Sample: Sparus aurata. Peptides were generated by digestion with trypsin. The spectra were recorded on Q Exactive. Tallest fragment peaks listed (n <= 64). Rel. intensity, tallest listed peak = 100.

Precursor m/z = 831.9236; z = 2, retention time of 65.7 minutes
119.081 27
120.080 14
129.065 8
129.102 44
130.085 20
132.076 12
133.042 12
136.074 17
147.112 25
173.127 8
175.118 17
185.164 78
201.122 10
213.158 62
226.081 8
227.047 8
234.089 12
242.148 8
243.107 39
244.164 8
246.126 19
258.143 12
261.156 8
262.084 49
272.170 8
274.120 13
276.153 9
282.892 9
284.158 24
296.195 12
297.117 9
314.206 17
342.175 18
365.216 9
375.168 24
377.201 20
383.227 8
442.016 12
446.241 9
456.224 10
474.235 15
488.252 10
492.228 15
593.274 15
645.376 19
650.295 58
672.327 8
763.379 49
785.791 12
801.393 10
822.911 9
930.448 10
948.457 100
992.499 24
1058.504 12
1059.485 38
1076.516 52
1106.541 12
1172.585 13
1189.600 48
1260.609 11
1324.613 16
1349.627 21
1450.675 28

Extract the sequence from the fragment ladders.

Precursor (2+) at m/z 831.9236: neutral mass 1661.833 Da.

From the C-terminus, the y series, with water plus one proton (19.018) as its origin:
y1 147.112: +128.094 = K
y2 276.153: +129.041 = E
y3 377.201: +101.048 = T
y4 492.228: +115.027 = D
y5 593.274: +101.046 = T
y6 650.295: +57.021 = G
y7 763.379: +113.084 = L/I
y9 948.457: +185.078 = perhaps A + N, or G + Q (order unknown)
y10 1076.516: +128.059 = Q
y11 1189.600: +113.084 = L/I
y12 1349.627: +160.027 = C(+57.02)
y13 1450.675: +101.048 = T
How far from the last y ion to MH+? 212.16 = perhaps L/I + V (order unknown)

Starting from a proton (1.007), the b series reads from the N-terminus:
b2 213.158: +212.151 = perhaps L/I + V (order unknown)
b3 314.206: +101.048 = T
b4 474.235: +160.029 = C(+57.02)

Partial sequence: [212.151 Da]TC[Carbamidomethyl]LQ[185.078 Da]LGTDTEK. Read L as L or I.

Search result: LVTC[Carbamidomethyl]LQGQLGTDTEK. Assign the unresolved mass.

- LV: calculated 212.152, observed 212.151
- GQ: calculated 185.080, observed 185.078
The whole peptide comes to 1661.829 Da, against 1661.833 measured.

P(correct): 99%
Fragment annotation:
948.457,y9
185.164,a2
213.158,b2
650.295,y6
1076.516,y10
763.379,y7
262.084,TC[Carbamidomethyl] internal
1189.600,y11
129.102,y1-H2O
1059.485,y10-NH3
1450.675,y13
147.112,y1
375.168,TC[Carbamidomethyl]L internal
1349.627,y12
377.201,y3
130.085,y1-NH3
246.126,C[Carbamidomethyl]L-CO internal
314.206,b3
492.228,y4
474.235,b4
593.274,y5
274.120,C[Carbamidomethyl]L internal
234.089,TC[Carbamidomethyl]-CO internal
296.195,b3-H2O
258.143,y2-H2O
133.042,imm(C(cam))
1058.504,y10-H2O
201.122,VT internal
930.448,y9-H2O
456.224,b4-H2O
822.911,precursor-H2O++
446.241,a4
276.153,y2
173.127,VT-CO internal
242.148,LQ internal